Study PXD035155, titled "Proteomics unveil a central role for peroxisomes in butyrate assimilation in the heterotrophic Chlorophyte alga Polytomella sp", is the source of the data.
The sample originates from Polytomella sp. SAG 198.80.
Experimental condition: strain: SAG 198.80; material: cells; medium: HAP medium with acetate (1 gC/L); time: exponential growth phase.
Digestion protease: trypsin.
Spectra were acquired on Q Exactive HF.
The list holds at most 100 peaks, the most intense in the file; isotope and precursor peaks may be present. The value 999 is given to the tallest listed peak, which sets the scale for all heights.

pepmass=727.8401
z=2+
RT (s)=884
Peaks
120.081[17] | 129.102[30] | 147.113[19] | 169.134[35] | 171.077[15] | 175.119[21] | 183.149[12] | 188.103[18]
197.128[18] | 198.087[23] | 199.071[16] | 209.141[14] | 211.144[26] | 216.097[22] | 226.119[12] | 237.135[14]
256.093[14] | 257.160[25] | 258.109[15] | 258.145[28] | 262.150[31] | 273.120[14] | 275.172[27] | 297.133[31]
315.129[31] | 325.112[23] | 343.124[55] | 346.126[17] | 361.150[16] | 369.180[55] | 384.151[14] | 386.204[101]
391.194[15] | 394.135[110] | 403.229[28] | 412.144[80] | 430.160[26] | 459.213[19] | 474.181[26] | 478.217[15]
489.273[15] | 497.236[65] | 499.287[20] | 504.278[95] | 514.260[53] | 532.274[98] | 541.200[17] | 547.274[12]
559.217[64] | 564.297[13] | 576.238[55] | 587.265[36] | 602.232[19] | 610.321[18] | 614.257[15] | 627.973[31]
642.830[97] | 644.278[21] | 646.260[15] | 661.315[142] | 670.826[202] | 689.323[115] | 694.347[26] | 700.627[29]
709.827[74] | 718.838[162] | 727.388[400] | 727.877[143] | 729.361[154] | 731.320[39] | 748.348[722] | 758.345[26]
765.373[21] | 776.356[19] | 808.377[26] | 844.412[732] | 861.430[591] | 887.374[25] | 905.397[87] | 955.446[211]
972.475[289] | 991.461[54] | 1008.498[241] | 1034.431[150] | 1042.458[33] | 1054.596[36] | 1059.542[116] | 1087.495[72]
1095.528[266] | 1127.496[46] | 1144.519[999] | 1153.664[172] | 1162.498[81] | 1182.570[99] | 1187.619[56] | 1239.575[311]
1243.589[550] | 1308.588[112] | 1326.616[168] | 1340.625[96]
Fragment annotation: immonium F = 120.08, y(1)-H2O = 129.10, y(1) = 147.11, a(2) = 188.10, b(2)-H2O = 198.09, b(2)-NH3 = 199.07, b(2) = 216.10, b(3)-NH3 = 256.09, y(2)-H2O = 257.16, internal EQ = 258.11, y(2)-NH3 = 258.15, b(3) = 273.12, y(2) = 275.17, b(4)-NH3 = 343.12, internal SEE = 346.13, y(3)-NH3 = 386.20, y(3) = 403.23, b(5)-NH3 = 430.16, internal SEEQ = 474.18, y(4)-H2O = 514.26, y(4) = 532.27, b(6)-H2O = 576.24, y(5) = 661.32, b(7)-H2O = 689.32, p-H2O 2+ = 718.84, y(6)-NH3 = 731.32, y(6) = 748.35, b(8)-H2O = 776.36, y(7)-NH3 = 844.41, y(7) = 861.43, b(9)-H2O = 905.40, y(8) = 1008.50, b(10)-H2O = 1034.43, y(9) = 1095.53, b(11)-H2O = 1162.50, y(10) = 1182.57, y(11) = 1239.58, y(12) = 1326.62
Best match: QSGSSFLSEEQQK
Match confidence: 0.99
Modified residues: none
Calculated monoisotopic mass: 1453.6685 Da
Error: -2.0 ppm
Bonds covered: 12 of 12
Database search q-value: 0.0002
Probably co-isolated: IPVGDQPQDIESR, 2+, precursor 727.37. Ions: y(1) = 175.12, b(2) = 211.14, y(2) = 262.15, y(3) = 391.19, y(4) = 504.28, b(6) = 610.32, y(8) = 972.48, y(9) = 1087.50, y(10) = 1144.52, y(11) = 1243.59